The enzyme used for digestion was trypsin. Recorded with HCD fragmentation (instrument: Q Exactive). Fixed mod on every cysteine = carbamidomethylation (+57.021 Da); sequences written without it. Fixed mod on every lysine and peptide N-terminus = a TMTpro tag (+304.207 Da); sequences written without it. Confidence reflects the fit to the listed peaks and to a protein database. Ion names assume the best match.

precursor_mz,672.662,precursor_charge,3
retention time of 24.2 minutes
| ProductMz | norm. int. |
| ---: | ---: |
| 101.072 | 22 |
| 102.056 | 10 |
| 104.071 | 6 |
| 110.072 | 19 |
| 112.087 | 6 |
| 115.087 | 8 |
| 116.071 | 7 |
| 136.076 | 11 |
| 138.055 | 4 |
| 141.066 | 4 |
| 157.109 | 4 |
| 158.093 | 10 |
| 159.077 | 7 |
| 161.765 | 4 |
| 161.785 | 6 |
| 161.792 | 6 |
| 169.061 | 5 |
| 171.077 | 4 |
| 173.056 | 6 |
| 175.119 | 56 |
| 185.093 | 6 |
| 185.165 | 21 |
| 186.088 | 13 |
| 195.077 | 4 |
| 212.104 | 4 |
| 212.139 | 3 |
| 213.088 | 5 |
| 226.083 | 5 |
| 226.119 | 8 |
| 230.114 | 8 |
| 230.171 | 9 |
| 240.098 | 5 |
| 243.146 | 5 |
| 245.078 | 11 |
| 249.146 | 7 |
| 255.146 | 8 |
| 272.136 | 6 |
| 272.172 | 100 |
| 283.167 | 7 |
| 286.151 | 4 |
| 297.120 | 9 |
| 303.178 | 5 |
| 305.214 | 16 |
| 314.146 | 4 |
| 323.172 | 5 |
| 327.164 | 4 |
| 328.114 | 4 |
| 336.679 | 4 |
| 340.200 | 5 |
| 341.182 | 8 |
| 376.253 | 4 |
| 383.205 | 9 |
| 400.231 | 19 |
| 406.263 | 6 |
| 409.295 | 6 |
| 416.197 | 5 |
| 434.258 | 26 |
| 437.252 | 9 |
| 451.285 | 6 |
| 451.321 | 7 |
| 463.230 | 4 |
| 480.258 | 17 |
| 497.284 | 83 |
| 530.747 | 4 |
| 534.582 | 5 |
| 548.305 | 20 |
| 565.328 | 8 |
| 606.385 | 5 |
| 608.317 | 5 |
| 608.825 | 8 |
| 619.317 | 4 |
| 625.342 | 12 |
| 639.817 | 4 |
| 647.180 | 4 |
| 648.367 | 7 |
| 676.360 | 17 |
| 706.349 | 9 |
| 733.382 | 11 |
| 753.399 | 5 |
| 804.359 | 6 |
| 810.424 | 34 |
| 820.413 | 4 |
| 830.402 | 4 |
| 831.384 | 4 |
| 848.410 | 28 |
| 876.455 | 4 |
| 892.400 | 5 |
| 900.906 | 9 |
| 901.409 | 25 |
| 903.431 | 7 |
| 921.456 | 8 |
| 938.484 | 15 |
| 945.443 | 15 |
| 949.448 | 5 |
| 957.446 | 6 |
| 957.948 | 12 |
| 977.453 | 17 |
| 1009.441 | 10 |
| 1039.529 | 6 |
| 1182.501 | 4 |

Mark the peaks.
101.072	Imm-Q
102.056	Imm-E
112.087	Imm-R-NH3
157.109	y1-H2O+
158.093	y1-NH3+
173.056	internal-GD
175.119	y1+
186.088	internal-QG
212.104	internal-TQ-H2O
226.119	internal-QP
230.114	internal-TQ
245.078	internal-DE
249.146	y4++
286.151	y2-NH3+
303.178	y2+
305.214	cleaved tag
314.146	internal-QGQ
323.172	internal-QPP
383.205	y3-NH3+
400.231	y3+
406.263	a1+
434.258	b1+
480.258	y4-NH3+
497.284	y4+
548.305	b2+
608.317	y5-NH3+
625.342	y5+
648.367	a3+
676.360	b3+
733.382	b4+
753.399	y6+
810.424	y7+
820.413	a5+
830.402	b5-H2O+
831.384	b5-NH3+
848.410	b5+
921.456	y8-NH3+
938.484	y8+
977.453	b6+
1039.529	y9+

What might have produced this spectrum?
ENQGDETQGQQPPQR (prob. 99%)